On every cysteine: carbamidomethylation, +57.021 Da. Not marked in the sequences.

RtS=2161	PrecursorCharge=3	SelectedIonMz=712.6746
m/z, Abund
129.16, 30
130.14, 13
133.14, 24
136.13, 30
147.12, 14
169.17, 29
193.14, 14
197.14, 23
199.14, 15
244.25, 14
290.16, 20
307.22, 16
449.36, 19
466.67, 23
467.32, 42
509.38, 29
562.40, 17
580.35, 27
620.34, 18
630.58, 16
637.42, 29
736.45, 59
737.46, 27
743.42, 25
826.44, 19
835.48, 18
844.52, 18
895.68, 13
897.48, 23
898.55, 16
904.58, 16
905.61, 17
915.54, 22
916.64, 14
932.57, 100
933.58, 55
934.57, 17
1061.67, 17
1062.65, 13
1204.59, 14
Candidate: IDHTLYTACEPVVQTTCK, probability 99%
Calculated monoisotopic mass: 2135.0027 Da; Mass error: -0.4 ppm; Intensity explained: 74%; Bonds covered: 12 of 17; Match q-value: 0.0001; Organism: Exaiptasia diaphana; Order not shown by the fragments: I1-T4, A8-C9
Peak annotations: 129.16: y1-H2O, 136.13: imm. Y, 147.12: y1, 290.16: y2-NH3, 307.22: y2, 449.36: b4-H2O or b8-H2O(2+), 467.32: b4, 509.38: y4, 562.40: b5-H2O, 580.35: b5, 620.34: y5-NH3, 637.42: y5, 736.45: y6, 737.46: y6 isotope, 743.42: b6, 826.44: b7-H2O or y14-H2O(2+), 835.48: y7, 844.52: b7, 897.48: b8-H2O, 898.55: b8-H2O isotope, 915.54: b8 or b16(2+), 932.57: y8, 933.58: y8 isotope, 1061.67: y9, 1062.65: y9 isotope, 1204.59: b10

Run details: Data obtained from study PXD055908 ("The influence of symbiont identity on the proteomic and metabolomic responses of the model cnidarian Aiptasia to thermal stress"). Material from Exaiptasia diaphana was analysed. Enzymatic digestion was performed using trypsin. The peptide ions were fragmented by HCD; the mass spectrometer was Orbitrap Fusion Lumos. Low-resolution MS/MS; allow 0.5 m/z on fragment masses.